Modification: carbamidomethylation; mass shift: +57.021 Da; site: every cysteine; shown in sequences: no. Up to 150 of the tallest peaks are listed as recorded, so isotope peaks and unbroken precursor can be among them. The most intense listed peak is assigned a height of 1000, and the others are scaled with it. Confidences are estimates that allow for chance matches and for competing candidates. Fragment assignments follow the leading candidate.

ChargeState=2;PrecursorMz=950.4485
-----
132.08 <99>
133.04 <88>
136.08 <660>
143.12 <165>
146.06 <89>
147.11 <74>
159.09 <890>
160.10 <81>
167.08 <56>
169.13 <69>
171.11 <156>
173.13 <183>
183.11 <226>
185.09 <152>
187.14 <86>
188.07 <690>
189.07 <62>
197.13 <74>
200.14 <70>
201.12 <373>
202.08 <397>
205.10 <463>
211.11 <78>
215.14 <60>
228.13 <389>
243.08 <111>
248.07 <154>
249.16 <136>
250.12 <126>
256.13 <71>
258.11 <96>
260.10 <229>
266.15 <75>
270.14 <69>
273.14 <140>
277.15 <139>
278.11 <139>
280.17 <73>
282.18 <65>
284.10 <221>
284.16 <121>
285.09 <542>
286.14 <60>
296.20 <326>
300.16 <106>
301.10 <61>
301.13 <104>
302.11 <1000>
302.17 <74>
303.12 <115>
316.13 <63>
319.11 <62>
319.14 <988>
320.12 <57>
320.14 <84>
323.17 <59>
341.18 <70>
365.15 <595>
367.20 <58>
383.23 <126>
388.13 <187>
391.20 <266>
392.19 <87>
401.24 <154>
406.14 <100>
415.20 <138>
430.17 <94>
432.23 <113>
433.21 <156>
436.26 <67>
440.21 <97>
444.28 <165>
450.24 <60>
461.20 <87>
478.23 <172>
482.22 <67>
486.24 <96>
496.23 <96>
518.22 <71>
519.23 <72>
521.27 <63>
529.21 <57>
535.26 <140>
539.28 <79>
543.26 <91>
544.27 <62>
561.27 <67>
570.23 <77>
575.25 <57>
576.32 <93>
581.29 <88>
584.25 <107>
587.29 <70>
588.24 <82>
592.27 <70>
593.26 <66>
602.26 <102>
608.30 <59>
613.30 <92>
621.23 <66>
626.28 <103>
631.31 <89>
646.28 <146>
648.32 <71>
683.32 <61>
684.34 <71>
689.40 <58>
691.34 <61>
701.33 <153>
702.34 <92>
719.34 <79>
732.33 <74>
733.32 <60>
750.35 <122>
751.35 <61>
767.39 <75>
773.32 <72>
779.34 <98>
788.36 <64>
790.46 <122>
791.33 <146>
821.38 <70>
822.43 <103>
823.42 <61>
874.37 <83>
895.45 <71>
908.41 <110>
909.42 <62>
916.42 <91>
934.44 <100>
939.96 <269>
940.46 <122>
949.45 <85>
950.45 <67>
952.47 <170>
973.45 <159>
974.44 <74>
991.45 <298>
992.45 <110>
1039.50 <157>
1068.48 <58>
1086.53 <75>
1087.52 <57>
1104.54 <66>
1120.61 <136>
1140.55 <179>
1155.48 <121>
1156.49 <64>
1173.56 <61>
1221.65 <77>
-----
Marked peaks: 133.04 [C(cam) immonium], 136.08 [Y immonium], 159.09 [W immonium], 160.10 [W immonium iso1], 173.13 [a2], 183.11 [b2-H2O], 201.12 [b2], 205.10 [y1], 284.16 [TIS-H2O internal], 296.20 [b3-H2O], 301.10 [CSA-H2O internal], 301.13 [y2-H2O], 302.11 [y2-NH3], 302.17 [TIS internal], 303.12 [y2-NH3 iso1], 319.11 [CSA internal], 319.14 [y2], 320.14 [y2 iso1], 365.15 [SNY internal], 383.23 [b4-H2O], 391.20 [NYL internal], 401.24 [b4], 406.14 [SCSA internal], 415.20 [y3-NH3], 432.23 [y3], 478.23 [ISNY internal], 543.26 [b5-H2O], 561.27 [b5], 701.33 [b7-H2O], 702.34 [b7-H2O iso1], 719.34 [b7], 779.34 [y6-NH3], 788.36 [b8-H2O], 916.42 [b9-H2O], 934.44 [b9], 973.45 [b10-H2O], 974.44 [b10-NH3], 991.45 [b10], 1086.53 [b11-H2O], 1087.52 [b11-NH3], 1104.54 [b11], 1173.56 [b12-H2O]
Proposed peptide: VTISCSASQGISNYLNW [99%]
Modified residues: only the fixed ones | Chemical formula: C82H126N22O28S | Theoretical neutral mass: 1898.8833 Da | Backbone bonds with an ion: 10 of 16 | Residues the ladder does not order: V1-T2, I3-S4, S6-A7, S8-Q9, S12-Y14

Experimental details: The proteins underwent trypsin digestion. For these measurements the instrument was Q Exactive HF and fragmentation was done by HCD.